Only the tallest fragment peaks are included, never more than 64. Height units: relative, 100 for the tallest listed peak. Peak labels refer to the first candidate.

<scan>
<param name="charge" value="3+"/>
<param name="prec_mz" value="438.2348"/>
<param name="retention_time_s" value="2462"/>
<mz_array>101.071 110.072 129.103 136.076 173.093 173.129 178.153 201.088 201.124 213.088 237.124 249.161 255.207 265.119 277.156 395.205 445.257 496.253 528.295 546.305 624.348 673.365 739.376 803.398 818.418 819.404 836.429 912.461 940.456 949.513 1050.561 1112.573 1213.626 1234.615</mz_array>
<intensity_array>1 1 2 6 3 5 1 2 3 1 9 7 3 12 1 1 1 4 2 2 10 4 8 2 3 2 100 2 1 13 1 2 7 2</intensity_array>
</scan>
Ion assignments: y3 +GRY = 395.205, y4 +T = 496.253, y5 +K = 624.348, y6 +D = 739.376, y7 +P = 836.429, y8 +I = 949.513, y9 +Y = 1112.573, y10 +T = 1213.626, b2 +VT = 201.124, y7-H2O = 818.418, y7-NH3 = 819.404, a2 = 173.129, internal PD = 213.088, internal TY-CO = 237.124, internal YI-CO = 249.161, internal TY = 265.119, internal YI = 277.156, immonium Y = 136.076
Call: VTYIPDKTGRY
Confidence: near certain
Modifications: none
Monoisotopic mass: 1311.6823 Da
Precursor mass error: +0.2 ppm
Bond coverage: 8 of 10
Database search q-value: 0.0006
Protein's organism: Homo sapiens
Stretches of unproven order: G9-Y11

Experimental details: Material from Homo sapiens was analysed. Immunopeptidomics of HLA class I peptides from HCT116 colon cancer cells treated with the PRMT5 inhibitor T1-44 or DMSO vehicle. The aim is to find retained-intron-derived peptides presented on MHC class I after PRMT5 inhibition. Experimental condition: strain: HCT116; material: colon cancer cells. No protease was used to prepare these peptides. These spectra were measured on Orbitrap Fusion Lumos.